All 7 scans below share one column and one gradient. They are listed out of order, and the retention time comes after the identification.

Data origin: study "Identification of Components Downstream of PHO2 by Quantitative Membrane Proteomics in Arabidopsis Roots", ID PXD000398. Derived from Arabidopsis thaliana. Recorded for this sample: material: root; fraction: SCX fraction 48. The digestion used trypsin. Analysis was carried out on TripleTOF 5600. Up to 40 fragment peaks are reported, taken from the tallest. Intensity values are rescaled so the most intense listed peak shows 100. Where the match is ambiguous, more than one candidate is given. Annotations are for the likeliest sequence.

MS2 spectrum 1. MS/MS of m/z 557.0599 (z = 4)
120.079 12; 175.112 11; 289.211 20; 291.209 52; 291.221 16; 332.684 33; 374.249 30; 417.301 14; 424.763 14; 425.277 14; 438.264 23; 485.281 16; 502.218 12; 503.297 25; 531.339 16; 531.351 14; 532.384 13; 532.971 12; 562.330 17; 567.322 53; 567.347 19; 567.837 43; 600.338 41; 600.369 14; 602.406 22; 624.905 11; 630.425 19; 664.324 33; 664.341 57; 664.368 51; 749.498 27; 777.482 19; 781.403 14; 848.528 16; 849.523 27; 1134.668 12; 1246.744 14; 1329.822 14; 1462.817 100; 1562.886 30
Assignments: 664.341 -> y4, 417.301 -> b1 +(+144.10)-K(+144.10), 531.351 -> b2 +N, 630.425 -> b3 +V, 777.482 -> b4 +F, 848.528 -> b5 +A, 424.763 -> b5^2, 567.322 -> b8^2 +IGD, 1246.744 -> b9 +I, 1462.817 -> b11 +TD, 374.249 -> y2-CH4SO, 503.297 -> y3-CH4SO, 120.079 -> immonium F
Assignment: (+144.10)-K(+144.10)NVFAIGDITDVPEM(+15.99)K(+144.10)
Reliability: high, 99%
Retention time: 52.7 min

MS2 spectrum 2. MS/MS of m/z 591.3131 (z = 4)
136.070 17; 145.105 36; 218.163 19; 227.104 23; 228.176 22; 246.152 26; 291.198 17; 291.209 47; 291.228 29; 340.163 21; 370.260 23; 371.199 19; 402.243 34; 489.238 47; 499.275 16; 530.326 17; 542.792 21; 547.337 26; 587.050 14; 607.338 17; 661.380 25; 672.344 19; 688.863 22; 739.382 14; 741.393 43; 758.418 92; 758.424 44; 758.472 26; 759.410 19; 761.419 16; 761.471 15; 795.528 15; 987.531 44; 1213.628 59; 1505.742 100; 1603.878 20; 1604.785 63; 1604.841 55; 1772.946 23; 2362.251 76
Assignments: 291.209 -> y1 +K(+144.10), 547.337 -> y3 +QQ, 661.380 -> y4 +N, 758.424 -> y5 +P, 246.152 -> b1 +(+144.10)-T, 489.238 -> b3 +QD, 987.531 -> b6 +K(+144.10)PE, 542.792 -> b7^2 +P, 1213.628 -> b8 +E, 688.863 -> b9^2 +Y, 1505.742 -> b10 +E, 1604.785 -> b11 +V, 402.243 -> y2-NH3, 741.393 -> y5-NH3, 371.199 -> y5-NH3^2, 218.163 -> a1, 587.050 -> p-NH3^4
Assignment: (+144.10)-TQDK(+144.10)PEPEYEVPNQQK(+144.10)
Reliability: high, 99%
Retention time: 24.1 min

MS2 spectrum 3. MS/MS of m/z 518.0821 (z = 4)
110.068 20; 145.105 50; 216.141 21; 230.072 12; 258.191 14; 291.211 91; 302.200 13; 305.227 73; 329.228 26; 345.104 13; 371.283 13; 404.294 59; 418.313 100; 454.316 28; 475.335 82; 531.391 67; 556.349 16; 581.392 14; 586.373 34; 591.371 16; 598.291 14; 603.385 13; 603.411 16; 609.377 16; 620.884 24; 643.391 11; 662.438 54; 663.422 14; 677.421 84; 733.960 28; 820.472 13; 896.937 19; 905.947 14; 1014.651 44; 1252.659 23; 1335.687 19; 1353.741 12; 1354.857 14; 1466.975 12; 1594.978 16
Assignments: 291.211 -> y1 +K(+144.10), 404.294 -> y2 +L, 475.335 -> y3 +A, 603.385 -> y4 +Q, 302.200 -> y4^2, 329.228 -> b2 +(+144.10)-AI, 556.349 -> b4 +LN, 643.391 -> b5 +S, 1014.651 -> b7 +VK(+144.10), 620.884 -> b9^2 +PE, 677.421 -> b10^2 +L, 733.960 -> b11^2 +L, 1594.978 -> b12 +Q, 586.373 -> y4-NH3
Assignment: (+144.10)-AILNSVK(+144.10)PELLQALK(+144.10)
Reliability: high, 99%
Retention time: 70.0 min

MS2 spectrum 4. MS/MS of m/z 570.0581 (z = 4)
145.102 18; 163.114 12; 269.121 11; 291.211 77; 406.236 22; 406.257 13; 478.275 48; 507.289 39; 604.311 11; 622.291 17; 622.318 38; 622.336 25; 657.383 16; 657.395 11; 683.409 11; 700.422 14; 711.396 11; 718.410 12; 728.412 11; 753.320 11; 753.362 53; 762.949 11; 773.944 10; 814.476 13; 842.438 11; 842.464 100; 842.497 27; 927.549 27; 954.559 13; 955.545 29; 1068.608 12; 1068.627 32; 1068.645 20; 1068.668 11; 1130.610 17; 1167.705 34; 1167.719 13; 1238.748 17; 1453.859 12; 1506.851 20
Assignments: 291.211 -> y1 +K(+144.10), 406.236 -> y2 +D, 507.289 -> y3 +T, 622.318 -> y4 +D, 753.362 -> y5 +M, 657.383 -> b4, 728.412 -> b5 +A, 842.464 -> b6 +N, 955.545 -> b7 +I, 478.275 -> b7^2, 1068.627 -> b8 +L, 1167.705 -> b9 +V, 1238.748 -> b10 +A, 762.949 -> b13^2 +NTA, 604.311 -> y4-H2O, 711.396 -> b5-NH3, 718.410 -> b12-H2O^2, 1506.851 -> b13-H2O, 700.422 -> a5, 927.549 -> a7
Assignment: (+144.10)-RIENANILVANTAMDTDK(+144.10)
Reliability: high, 99%
Retention time: 41.5 min

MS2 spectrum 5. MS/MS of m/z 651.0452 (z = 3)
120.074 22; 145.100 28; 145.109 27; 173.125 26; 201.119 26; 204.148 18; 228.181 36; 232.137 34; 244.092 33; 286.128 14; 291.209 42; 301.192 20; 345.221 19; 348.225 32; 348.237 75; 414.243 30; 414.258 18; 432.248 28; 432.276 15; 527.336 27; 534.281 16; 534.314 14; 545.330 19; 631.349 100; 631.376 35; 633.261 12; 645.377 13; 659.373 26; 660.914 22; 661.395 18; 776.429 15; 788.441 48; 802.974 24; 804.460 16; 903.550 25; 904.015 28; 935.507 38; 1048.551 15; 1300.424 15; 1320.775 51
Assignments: 348.237 -> y2 +GK(+144.10), 232.137 -> y3^2 +D, 631.349 -> y5 +PA, 903.550 -> y6 +K(+144.10), 345.221 -> b2 +(+144.10)-SL, 659.373 -> b5 +SIN, 788.441 -> b6 +E, 935.507 -> b7 +F, 1320.775 -> b9 +LK(+144.10), 414.243 -> b3-H2O, 527.336 -> b4-H2O, 204.148 -> a1, 645.377 -> p-NH3^3, 244.092 -> internal NE, 145.109 -> intact tag
Assignment: (+144.10)-SLSINEFLK(+144.10)PADGK(+144.10)
Reliability: high, 99%
Retention time: 54.7 min

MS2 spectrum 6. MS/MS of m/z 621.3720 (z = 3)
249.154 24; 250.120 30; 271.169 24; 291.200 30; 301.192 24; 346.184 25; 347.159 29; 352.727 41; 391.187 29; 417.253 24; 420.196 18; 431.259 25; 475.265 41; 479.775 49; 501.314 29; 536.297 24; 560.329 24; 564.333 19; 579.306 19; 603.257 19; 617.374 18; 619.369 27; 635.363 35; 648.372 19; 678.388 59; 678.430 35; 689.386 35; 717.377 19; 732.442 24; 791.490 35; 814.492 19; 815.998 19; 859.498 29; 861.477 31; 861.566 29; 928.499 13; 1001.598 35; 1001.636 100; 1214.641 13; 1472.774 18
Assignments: 678.388 -> y5, 791.490 -> y6 +L, 1001.598 -> y8 +PL, 501.314 -> y8^2, 815.998 -> y12^2, 619.369 -> b3 +(+144.10)-SDK(+144.10), 732.442 -> b4 +L, 861.477 -> b5 +E, 479.775 -> b6^2 +P
Assignment: (+144.10)-SDK(+144.10)LEPLLNYLLR
Reliability: high, 99%
Retention time: 85.7 min

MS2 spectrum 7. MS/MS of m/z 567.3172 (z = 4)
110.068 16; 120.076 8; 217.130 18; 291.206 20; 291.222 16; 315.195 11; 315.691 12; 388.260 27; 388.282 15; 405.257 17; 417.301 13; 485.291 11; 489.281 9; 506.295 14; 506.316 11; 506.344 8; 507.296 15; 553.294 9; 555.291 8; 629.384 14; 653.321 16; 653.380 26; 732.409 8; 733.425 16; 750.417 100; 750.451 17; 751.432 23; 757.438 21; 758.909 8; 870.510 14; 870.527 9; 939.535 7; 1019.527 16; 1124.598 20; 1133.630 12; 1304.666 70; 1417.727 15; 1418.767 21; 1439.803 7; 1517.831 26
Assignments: 405.257 -> y2 +NK(+144.10), 653.380 -> y4 +FT, 750.417 -> y5 +P, 417.301 -> b1 +(+144.10)-K(+144.10), 629.384 -> b3 +PD, 315.195 -> b3^2, 757.438 -> b4 +Q, 870.527 -> b5 +L, 1019.527 -> b6 +C(+45.99), 1304.666 -> b9 +LGD, 1417.727 -> b10 +L, 758.909 -> b11^2 +V, 489.281 -> y3-NH3, 732.409 -> y5-H2O
Assignment: (+144.10)-K(+144.10)PDQLC(+45.99)LGDLVPFTNK(+144.10)
Reliability: high, 99%
Retention time: 71.4 min